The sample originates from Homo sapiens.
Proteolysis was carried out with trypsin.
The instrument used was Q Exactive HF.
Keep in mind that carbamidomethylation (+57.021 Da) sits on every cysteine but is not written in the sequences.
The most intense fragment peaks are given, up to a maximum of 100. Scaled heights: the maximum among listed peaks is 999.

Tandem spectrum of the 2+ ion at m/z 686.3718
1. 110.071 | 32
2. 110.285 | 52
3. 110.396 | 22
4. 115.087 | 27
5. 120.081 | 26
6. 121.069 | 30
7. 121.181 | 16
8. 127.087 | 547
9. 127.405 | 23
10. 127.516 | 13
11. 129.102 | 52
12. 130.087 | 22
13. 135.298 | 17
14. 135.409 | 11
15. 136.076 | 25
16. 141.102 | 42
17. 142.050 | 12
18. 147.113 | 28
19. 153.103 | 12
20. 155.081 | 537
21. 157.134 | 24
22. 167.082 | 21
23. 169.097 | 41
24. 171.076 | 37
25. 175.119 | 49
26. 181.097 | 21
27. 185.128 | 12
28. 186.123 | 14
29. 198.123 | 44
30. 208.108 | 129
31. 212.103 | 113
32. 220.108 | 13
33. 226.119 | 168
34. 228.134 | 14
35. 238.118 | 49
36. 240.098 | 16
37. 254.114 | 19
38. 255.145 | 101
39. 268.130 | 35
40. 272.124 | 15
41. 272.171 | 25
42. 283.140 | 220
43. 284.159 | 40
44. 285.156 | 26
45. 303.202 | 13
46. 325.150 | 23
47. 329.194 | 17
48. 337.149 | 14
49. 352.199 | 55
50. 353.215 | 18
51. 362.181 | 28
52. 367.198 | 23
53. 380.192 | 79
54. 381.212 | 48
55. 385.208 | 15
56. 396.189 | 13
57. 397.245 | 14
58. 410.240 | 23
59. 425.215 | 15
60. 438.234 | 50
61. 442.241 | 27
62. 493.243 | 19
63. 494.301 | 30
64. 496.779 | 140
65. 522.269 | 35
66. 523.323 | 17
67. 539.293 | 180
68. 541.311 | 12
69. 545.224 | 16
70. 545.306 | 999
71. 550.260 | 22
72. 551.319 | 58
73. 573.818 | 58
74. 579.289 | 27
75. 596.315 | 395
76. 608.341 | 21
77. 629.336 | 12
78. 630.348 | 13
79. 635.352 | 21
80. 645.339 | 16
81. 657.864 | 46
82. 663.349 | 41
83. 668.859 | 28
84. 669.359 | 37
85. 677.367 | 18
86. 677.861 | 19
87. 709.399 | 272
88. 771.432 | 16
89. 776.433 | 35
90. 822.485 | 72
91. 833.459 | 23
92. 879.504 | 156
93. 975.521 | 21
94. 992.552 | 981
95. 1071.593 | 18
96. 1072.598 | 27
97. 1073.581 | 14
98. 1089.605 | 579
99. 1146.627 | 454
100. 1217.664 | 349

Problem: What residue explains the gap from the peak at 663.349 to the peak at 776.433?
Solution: The gap amounts to 113.084; the matching residue is leucine or isoleucine (L/I) at residue mass 113.084.

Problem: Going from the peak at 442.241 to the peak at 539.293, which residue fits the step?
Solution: The match is proline (P): gap 97.052, residue mass 97.053.

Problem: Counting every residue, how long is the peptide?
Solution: The peptide is 15 residues long.

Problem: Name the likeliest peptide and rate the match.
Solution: GPAGPP(ox)GLLGPP(ox)GPR
Confidence in the match: 90%
Other possibilities: -

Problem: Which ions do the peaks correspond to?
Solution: 175.119 is y1, 272.171 is y2, 329.194 is y3, 442.241 is y4, 539.293 is y5, 596.315 is y6, 709.399 is y7, 822.485 is y8, 879.504 is y9, 992.552 is y10, 496.779 is y10^2, 1089.605 is y11, 545.306 is y11^2, 1146.627 is y12, 573.818 is y12^2, 1217.664 is y13, 657.864 is y14^2, 155.081 is b2, 226.119 is b3, 283.140 is b4, 380.192 is b5, 493.243 is b6, 550.260 is b7, 663.349 is b8, 776.433 is b9, 833.459 is b10, 255.145 is y2-NH3, 425.215 is y4-NH3, 522.269 is y5-NH3, 579.289 is y6-NH3, 975.521 is y10-NH3, 208.108 is b3-H2O, 362.181 is b5-H2O, 645.339 is b8-H2O, 127.087 is a2, 198.123 is a3, 352.199 is a5, 635.352 is a8, 677.367 is precursor-H2O^2, 677.861 is precursor-NH3^2, 141.102 is PA-CO internal, 169.097 is PA internal, 171.076 is P(ox)G internal, 268.130 is GPP(ox) internal, 284.159 is P(ox)GL internal, 325.150 is GPP(ox)G internal, 381.212 is PP(ox)GL internal, 397.245 is P(ox)GLL internal, 494.301 is PP(ox)GLL internal, 551.319 is PP(ox)GLLG internal

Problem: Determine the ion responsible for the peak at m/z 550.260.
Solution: The peak at m/z 550.260 belongs to b7, i.e. the first 7 residues (GPAGPPG), charge 1+.

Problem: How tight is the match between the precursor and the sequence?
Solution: Taking 686.3726 as the calculated m/z, the error equals -1.2 ppm.